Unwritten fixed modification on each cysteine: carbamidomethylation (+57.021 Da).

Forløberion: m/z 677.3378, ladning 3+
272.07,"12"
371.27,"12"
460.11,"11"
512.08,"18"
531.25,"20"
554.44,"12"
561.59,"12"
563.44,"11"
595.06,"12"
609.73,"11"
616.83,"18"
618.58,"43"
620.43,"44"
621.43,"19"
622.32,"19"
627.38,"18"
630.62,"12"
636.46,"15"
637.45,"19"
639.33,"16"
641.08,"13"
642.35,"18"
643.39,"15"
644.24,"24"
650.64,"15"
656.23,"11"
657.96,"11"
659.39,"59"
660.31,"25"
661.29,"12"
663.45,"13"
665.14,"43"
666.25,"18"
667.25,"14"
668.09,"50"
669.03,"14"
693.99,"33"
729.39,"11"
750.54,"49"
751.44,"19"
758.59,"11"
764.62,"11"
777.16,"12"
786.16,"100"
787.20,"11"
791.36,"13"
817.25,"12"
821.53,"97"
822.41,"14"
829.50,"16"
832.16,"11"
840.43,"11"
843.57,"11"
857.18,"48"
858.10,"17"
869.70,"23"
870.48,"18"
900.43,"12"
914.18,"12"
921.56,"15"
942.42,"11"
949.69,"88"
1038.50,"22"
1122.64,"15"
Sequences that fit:
1. ALYGGTGNYASALFLAAANAN 90%
PTMs: none; Precursor mass error: +0.5 ppm; Intensity explained: 38%; Bond coverage: 8 of 20; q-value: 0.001; Precursor neutral mass: 2028.992 Da; Peptide ends: one end was not made by the enzyme
Identified fragments: 460.11 y5 | 531.25 y6 | 620.43 b13++ or b7 | 644.24 y7 | 693.99 b14++ | 750.54 b15++ | 786.16 b16++ | 791.36 y8 | 821.53 b17++ | 857.18 b18++ | 914.18 b19++ | 949.69 b20++

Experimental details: Digestion enzyme: trypsin. The fragments were produced by CID. MS2 resolution: low (0.5 m/z tolerance).